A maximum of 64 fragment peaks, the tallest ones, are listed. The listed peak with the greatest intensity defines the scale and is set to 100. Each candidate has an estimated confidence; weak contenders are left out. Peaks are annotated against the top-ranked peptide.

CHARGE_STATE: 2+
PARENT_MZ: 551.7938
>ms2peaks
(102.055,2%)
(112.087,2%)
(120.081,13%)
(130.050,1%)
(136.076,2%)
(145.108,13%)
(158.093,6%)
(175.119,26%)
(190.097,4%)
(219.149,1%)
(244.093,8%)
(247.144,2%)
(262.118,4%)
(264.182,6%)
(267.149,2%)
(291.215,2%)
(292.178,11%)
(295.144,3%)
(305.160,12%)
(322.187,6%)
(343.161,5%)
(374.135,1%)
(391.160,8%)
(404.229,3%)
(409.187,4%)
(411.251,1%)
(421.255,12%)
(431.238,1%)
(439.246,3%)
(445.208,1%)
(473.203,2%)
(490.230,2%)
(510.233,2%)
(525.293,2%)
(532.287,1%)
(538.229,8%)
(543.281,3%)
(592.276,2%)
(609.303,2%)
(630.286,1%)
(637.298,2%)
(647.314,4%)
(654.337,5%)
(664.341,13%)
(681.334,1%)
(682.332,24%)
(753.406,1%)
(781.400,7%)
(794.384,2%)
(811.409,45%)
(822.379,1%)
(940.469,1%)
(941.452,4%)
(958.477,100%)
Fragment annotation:
ion	m/z
y1 +R	175.12
y2 +F	322.19
y3 +V	421.26
y5 +NE	664.34
y6 +F	811.41
b1 +[+144.1021]-F	292.18
b2 +F	439.25
b4 +NE	682.33
b5 +V	781.40
y1-17	158.09
y2-17	305.16
y3-17	404.23
y4-18	532.29
y5-17	647.31
y6-17	794.38
a1	264.18
a2	411.25
a3	525.29
a4	654.34
a5	753.41
precursor-17^2	543.28
internal VF-28	219.15
internal NE	244.09
internal VF	247.14
internal FN	262.12
internal NEV	343.16
internal FNE	391.16
internal FNEV	490.23
Imm-E	102.06
Imm-R-17	112.09
Imm-F	120.08
tag ion	145.11
Call: [+144.1021]-FFNEVFR
Estimated confidence: high
PTMs: an iTRAQ 4-plex tag on the N-terminus | Error: +0.1 ppm | Bond coverage: 5 of 6 | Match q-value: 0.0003 | Taxon: Mus musculus | Precursor neutral mass: 1101.573 Da | Order not fixed by the main ion series: N3-E4

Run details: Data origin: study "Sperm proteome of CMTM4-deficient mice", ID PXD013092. The sample under study is from Mus musculus. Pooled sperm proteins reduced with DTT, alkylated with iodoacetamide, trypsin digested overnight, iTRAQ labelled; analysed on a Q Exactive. Experimental condition: material: sperm; itraq mix: Cmtm4 knockout and wild type. Protein digestion was performed with trypsin. Measured on Q Exactive.